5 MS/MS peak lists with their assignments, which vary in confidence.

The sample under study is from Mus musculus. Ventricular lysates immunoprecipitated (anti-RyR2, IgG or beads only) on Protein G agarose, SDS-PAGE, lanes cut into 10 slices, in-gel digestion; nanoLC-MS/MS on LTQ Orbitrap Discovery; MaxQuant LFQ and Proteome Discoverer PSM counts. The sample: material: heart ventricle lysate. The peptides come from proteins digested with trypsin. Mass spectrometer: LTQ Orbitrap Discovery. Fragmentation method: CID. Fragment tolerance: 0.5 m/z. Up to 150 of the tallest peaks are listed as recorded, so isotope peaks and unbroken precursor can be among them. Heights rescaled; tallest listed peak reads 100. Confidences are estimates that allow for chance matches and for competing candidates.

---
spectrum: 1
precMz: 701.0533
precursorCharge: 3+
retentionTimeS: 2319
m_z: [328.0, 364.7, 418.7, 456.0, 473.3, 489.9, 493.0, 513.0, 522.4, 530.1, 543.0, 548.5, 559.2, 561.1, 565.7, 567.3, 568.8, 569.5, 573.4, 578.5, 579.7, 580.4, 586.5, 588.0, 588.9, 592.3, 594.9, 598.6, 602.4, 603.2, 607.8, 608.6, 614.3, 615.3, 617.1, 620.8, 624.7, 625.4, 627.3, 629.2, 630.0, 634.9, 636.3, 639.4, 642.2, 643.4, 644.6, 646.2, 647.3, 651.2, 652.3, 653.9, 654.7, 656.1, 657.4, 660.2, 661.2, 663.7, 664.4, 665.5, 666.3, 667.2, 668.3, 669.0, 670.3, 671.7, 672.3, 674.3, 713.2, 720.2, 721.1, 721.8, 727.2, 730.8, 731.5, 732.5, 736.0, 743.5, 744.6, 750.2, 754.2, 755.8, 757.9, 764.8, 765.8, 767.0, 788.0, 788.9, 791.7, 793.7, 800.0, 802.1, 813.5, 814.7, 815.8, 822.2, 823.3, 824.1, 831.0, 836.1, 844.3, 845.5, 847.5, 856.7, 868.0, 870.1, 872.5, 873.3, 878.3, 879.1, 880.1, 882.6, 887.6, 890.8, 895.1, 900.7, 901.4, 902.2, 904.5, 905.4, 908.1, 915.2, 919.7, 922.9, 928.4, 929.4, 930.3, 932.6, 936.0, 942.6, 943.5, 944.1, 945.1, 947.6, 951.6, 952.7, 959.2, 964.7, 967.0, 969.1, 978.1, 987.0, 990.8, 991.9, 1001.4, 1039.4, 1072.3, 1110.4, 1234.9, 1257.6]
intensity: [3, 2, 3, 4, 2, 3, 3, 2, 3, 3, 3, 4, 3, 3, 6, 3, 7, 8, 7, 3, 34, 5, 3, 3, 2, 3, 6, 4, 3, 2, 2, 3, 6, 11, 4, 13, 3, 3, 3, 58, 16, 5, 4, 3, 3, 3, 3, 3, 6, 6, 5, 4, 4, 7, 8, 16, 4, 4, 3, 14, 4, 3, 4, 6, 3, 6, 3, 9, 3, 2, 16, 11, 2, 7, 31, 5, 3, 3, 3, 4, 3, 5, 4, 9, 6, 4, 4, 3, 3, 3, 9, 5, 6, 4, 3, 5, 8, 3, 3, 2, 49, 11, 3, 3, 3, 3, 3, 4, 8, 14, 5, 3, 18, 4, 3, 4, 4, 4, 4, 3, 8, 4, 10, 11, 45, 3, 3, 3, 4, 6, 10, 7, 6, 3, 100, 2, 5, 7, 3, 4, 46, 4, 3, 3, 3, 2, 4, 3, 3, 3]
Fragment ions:
y6	660.2
y7 +A	731.5
y8 +L	844.3
y9 +V	943.5
y12++ +M[Oxidation]KE	674.3
y15++ +IQG	823.3
y16++ +Q	887.6
y17++ +A	922.9
y18++ +G	951.6
b5	456.0
b9	901.4
b11++ +KE	579.7
b12 +V	1257.6
b12++	629.2
b14++ +LA	721.1
b15++ +S	764.8
b17++ +DL	879.1
b18++ +V	928.4
b19++ +V	978.1
y12-H2O++	665.5
b18-H2O++ or b18-NH3++	919.7
y6 M+1	661.2
y7 M+1	732.5
y8 M+1	845.5
ID: [Carbamidomethyl]-AAGAQIQGM[Oxidation]KEVLASDLVVK
How sure: highly likely
Error: +6.3 ppm | Intensity explained: 50%

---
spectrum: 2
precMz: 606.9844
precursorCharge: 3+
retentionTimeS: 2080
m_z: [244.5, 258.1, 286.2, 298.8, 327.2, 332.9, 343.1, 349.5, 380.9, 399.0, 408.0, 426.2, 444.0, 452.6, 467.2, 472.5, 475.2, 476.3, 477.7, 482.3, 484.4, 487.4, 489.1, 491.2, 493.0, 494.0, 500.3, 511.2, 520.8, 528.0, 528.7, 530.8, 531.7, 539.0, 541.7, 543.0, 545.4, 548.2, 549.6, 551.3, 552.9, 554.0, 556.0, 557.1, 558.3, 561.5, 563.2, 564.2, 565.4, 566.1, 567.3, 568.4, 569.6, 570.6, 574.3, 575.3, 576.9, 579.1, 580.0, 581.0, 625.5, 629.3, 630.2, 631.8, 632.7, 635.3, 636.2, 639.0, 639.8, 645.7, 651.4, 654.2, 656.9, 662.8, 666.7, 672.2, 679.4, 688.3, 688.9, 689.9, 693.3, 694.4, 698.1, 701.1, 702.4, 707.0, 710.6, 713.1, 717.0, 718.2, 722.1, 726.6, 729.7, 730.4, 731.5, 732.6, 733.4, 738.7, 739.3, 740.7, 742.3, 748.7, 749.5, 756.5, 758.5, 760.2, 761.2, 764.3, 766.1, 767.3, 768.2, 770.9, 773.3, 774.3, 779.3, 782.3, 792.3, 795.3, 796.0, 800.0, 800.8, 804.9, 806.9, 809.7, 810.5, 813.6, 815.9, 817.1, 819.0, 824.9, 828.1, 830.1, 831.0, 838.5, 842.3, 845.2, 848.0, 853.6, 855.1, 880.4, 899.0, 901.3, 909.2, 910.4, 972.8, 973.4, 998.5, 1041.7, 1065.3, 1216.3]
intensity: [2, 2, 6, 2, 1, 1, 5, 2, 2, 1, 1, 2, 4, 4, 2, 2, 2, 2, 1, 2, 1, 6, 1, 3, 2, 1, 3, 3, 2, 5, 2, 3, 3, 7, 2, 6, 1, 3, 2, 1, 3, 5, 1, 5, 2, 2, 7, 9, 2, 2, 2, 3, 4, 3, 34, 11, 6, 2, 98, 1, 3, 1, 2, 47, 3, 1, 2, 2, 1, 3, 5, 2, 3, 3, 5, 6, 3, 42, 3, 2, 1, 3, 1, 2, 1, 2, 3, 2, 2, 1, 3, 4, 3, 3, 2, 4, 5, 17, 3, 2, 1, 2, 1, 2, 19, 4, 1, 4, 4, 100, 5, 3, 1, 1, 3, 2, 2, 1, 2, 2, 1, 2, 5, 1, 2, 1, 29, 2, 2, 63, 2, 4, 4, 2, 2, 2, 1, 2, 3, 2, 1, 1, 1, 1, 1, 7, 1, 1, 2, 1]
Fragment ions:
y4	475.2
y8	973.4
y9++ +S	530.8
y10++ +S	574.3
y11++ +D	631.8
y12++ +I	688.3
y13++ +T	738.7
y14++ +G	767.3
y15++ +D	824.9
b2 +[Carbamidomethyl]-ID	286.2
b3 +G	343.1
b4 +T	444.0
b5 +I	557.1
b6 +D	672.2
y14-H2O++	758.5
y15-H2O++	815.9
b5 M+1	558.3
ID: [Carbamidomethyl]-IDGTIDSSPC[Carbamidomethyl]LKVTQK
How sure: more likely than not

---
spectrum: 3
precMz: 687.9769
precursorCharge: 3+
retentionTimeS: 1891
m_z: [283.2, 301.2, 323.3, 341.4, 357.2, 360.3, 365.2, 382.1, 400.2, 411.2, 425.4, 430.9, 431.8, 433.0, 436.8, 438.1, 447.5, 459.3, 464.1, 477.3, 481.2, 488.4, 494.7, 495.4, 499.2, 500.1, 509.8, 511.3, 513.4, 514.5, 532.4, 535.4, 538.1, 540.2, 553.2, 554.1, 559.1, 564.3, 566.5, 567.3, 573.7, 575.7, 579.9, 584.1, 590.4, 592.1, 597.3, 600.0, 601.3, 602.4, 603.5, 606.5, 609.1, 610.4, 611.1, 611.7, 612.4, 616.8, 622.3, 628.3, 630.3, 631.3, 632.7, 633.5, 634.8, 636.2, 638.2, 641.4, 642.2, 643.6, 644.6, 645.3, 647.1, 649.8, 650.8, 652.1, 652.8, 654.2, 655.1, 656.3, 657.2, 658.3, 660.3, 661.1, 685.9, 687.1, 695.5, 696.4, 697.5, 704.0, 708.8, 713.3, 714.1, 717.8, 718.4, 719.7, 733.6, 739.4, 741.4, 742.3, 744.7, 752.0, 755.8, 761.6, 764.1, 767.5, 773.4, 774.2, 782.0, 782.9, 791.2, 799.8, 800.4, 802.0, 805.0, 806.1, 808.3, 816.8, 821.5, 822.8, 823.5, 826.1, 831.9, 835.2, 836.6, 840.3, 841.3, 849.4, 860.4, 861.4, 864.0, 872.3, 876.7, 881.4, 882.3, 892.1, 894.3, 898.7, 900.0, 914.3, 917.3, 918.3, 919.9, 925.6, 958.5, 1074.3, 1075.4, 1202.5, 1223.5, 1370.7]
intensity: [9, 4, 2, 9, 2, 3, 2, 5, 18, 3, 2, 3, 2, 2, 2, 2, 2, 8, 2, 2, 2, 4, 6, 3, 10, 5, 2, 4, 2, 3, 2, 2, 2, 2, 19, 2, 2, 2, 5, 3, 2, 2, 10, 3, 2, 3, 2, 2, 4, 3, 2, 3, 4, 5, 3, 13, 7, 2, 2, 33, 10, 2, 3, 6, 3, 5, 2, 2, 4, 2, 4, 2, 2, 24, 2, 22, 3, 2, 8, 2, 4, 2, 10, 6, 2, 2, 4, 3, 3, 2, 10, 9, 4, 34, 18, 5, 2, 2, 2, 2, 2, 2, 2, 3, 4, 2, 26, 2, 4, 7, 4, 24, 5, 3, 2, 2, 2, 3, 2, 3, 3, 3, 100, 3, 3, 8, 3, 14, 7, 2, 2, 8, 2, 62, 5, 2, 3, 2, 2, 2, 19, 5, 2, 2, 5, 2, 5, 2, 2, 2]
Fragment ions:
y2 +H[Carbamidomethyl]K	341.4
y4 +PD	553.2
y5 +C[Carbamidomethyl]	713.3
y6 +F	860.4
y7 +G	917.3
y9 +SA	1075.4
y10++ +M[Oxidation]	611.7
y12++ +PD	717.8
y14++ +VE	831.9
y15++ +V	881.4
y17+++ +GK	649.8
b3 +DGK	301.2
b4 +V	400.2
b5 +V	499.2
b6 +E	628.3
b8 +PD	840.3
b12	1202.5
y11-H2O++	660.3
y12-H2O++	708.8
y13-H2O++	773.4
y15-H2O++	872.3
b3-H2O	283.2
y4 M+1	554.1
y5 M+1	714.1
b8 M+1	841.3
y6 M+1	861.4
y7 M+1	918.3
ID: DGKVVEPDM[Oxidation]SAGFC[Carbamidomethyl]PDH[Carbamidomethyl]K
How sure: more likely than not

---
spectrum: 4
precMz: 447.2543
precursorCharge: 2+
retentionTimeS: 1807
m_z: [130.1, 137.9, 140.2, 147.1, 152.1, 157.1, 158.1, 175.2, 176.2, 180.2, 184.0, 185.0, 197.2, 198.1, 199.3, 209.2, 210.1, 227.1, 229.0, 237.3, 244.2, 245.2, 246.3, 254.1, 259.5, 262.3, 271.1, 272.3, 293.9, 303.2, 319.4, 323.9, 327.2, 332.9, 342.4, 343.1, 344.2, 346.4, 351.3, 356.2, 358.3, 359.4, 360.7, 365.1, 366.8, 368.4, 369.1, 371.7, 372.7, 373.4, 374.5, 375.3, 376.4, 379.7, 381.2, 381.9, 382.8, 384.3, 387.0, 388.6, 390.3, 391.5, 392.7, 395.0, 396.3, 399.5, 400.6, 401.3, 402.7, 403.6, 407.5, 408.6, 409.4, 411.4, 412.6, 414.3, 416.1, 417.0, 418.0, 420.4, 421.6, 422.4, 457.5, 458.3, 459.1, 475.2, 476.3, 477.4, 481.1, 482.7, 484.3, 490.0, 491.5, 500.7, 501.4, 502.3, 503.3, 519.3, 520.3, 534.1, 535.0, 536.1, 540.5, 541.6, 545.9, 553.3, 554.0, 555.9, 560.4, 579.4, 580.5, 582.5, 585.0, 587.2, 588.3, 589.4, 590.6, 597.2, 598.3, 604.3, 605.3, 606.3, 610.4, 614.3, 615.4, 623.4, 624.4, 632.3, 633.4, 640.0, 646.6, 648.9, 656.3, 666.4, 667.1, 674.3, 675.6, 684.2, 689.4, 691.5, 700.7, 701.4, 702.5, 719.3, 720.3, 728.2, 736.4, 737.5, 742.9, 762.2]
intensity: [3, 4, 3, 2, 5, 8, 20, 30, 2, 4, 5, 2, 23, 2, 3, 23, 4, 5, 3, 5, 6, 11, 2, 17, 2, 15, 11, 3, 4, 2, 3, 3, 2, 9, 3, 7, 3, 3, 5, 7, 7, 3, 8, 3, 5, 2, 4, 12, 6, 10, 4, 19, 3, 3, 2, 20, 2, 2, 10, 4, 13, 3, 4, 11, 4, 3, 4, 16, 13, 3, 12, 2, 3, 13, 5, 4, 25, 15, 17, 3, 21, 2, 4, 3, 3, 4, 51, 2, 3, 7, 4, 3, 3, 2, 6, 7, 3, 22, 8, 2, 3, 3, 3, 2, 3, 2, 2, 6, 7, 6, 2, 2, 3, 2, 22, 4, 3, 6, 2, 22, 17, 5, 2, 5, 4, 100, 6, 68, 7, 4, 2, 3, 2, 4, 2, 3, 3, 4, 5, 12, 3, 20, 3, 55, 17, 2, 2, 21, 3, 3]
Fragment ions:
y1 +R	175.2
y2 +S	262.3
y3 +I	375.3
y4 +T	476.3
y5 +F	623.4
b2 +[Carbamidomethyl]-GR	271.1
b3 +F	418.0
b4 +T	519.3
b5 +I	632.3
b6 +S	719.3
y1-NH3	158.1
y2-NH3	245.2
b2-NH3	254.1
b3-NH3	401.3
b6-H2O	701.4
a3 or y6++	390.3
y3 M+1	376.4
y4 M+1	477.4
b4 M+1	520.3
y5 M+1	624.4
b5 M+1	633.4
b6-H2O M+1	702.5
b6 M+1	720.3
ID: [Carbamidomethyl]-GRFTISR
How sure: more likely than not

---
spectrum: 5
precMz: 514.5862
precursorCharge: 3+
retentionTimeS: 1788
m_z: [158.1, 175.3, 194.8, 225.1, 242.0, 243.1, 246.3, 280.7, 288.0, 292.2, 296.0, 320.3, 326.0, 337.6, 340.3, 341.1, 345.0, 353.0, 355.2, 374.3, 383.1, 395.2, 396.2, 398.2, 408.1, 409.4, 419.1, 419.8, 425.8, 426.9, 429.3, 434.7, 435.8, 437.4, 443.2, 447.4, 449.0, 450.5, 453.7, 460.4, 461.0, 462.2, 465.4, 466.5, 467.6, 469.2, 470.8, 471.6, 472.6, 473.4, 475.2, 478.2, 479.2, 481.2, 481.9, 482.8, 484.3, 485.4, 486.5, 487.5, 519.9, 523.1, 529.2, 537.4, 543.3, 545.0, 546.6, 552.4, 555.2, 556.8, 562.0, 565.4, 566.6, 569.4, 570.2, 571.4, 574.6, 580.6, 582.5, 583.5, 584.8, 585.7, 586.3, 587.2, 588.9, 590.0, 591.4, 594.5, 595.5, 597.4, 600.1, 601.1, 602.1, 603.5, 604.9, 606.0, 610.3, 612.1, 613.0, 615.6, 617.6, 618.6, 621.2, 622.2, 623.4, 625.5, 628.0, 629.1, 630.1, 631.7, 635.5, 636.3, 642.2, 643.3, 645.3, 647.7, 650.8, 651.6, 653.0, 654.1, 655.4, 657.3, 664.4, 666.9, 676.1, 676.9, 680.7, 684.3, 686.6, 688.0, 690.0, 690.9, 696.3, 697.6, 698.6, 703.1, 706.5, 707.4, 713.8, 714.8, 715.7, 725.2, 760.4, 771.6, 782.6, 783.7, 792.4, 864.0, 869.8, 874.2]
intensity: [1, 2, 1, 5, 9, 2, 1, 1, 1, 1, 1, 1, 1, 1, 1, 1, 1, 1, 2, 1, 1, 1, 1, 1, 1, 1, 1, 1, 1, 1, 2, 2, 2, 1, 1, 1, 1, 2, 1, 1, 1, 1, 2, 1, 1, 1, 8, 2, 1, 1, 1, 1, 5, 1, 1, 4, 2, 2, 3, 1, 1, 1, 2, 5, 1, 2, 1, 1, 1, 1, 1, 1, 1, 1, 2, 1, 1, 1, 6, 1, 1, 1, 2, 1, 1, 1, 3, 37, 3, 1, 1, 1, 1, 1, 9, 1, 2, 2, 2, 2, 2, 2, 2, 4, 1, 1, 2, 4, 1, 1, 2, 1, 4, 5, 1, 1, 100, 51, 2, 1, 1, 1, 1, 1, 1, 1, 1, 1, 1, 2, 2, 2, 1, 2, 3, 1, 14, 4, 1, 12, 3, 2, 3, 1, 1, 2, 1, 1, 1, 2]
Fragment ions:
y5	760.4
y8++ +AQN	537.4
y9++ +N	594.5
y10++ +I	650.8
y11++ +Q	714.8
b2 +LQ	242.0
b3 +I	355.2
b11++	698.6
y11-NH3++	706.5
b2-NH3	225.1
ID: LQINAQNC[Carbamidomethyl]VH[Carbamidomethyl]C[Carbamidomethyl]K
How sure: more likely than not